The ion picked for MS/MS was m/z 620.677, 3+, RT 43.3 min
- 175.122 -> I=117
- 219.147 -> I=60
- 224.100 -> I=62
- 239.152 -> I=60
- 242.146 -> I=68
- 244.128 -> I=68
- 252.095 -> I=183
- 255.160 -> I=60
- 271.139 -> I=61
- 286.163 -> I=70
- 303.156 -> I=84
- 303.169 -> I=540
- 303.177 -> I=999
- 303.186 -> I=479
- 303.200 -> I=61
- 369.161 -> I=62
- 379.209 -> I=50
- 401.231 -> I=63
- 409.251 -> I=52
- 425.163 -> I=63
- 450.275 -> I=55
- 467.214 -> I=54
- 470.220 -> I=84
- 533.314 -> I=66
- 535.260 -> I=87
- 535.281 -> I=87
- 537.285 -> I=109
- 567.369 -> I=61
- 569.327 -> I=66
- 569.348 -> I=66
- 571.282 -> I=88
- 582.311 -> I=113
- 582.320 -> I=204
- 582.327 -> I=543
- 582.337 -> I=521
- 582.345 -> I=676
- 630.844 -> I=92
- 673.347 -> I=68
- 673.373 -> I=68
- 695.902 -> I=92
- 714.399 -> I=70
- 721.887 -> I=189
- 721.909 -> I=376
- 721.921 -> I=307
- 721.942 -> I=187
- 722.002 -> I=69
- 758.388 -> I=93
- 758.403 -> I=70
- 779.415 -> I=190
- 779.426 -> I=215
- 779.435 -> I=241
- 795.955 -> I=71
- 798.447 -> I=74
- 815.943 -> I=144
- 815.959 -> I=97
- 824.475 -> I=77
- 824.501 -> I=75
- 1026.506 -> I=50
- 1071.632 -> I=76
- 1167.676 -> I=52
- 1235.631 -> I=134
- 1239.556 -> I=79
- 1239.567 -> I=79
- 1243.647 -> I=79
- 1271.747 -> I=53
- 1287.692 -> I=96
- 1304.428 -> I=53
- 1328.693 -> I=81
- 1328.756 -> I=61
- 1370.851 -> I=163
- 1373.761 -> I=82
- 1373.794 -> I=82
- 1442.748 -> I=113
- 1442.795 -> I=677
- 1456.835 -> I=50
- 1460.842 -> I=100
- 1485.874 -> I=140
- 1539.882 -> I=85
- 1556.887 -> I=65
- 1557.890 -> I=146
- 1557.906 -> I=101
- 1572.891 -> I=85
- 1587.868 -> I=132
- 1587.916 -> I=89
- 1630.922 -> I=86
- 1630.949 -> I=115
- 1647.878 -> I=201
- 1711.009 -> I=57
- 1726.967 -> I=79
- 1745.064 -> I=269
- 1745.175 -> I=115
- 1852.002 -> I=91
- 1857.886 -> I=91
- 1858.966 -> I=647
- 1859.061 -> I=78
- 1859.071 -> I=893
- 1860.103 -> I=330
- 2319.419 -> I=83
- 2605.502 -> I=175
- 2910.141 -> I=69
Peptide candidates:
  DPGSLLSLFRRLSDQR, 90%
Modifications: none; Calculated monoisotopic mass: 1859.0013 Da; Share of listed intensity explained: 24%; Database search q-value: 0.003
Peak annotations: 303.177 y2+, 1442.795 b13+, 721.909 b13++, 779.426 b14++, 252.095 b3-H2O+, 1485.874 y12-H2O+, 175.122 y1+, 815.959 y14-NH3++, 630.844 y10-NH3++, 695.902 y11++, 535.281 b10-NH3++, 1630.922 y14-NH3+, 1572.891 y13-H2O+, 470.220 b5+, 1373.761 y11-NH3+, 1726.967 y15-H2O+, 824.475 y14++, 795.955 y13++

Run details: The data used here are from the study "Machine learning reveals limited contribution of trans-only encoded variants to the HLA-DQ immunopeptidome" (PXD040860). Organism(s): Homo sapiens. Experimental condition: run type: fraction series; strain: IHW09043; material: HLA-homozygous B lymphoblastoid cells; medium: RPMI with 15% fetal bovine serum and sodium pyruvate; extract: HLA-DQ-bound peptides (SPVL3 antibody affinity eluate); fraction: RP-HPLC fraction 26. The workflow contained no protease digestion step. Instrument used: TripleTOF 5600.